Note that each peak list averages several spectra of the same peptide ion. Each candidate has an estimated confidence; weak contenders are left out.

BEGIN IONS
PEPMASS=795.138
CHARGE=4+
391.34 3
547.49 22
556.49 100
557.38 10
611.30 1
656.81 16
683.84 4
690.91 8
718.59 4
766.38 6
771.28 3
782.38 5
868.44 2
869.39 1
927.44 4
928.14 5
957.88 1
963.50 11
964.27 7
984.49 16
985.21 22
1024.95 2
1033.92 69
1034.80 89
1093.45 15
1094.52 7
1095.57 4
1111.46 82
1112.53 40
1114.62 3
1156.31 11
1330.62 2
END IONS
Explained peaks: 391.34 = y3 +TDR | 766.38 = y6 +C[Carbamidomethyl]SQ | 1111.46 = y9 +PFT | 556.49 = y9++ | 963.50 = b3 +[iTRAQ8plex]-K[iTRAQ8plex]PE | 927.44 = b10++ | 984.49 = b11++ +N | 1033.92 = b12++ +V | 1156.31 = b14++ +PF | 1093.45 = y9-H2O | 1112.53 = y9 M+1
Top hit: [iTRAQ8plex]-K[iTRAQ8plex]PEEEITC[Carbamidomethyl]EENVPFTC[Carbamidomethyl]SQTDR, very strong, 99%
Modifications: an iTRAQ 8-plex tag on the N-terminus, an iTRAQ 8-plex tag on K1, carbamidomethylation on C8 and carbamidomethylation on C16; Chemical formula: C119[13C]14H213N35[15N]2O48S2; Share of listed intensity explained: 62%; Protein match: Myrosinase 2 (TGG2, Q9C5C2); Species: Arabidopsis thaliana; Order not shown by the fragments: K1-E3, E4-E10, P13-F14, C16-Q18, T19-R21

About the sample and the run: The specimen is from Arabidopsis thaliana. Spectra were acquired by CID fragmentation. Expect fragment mass errors of up to 0.5 m/z.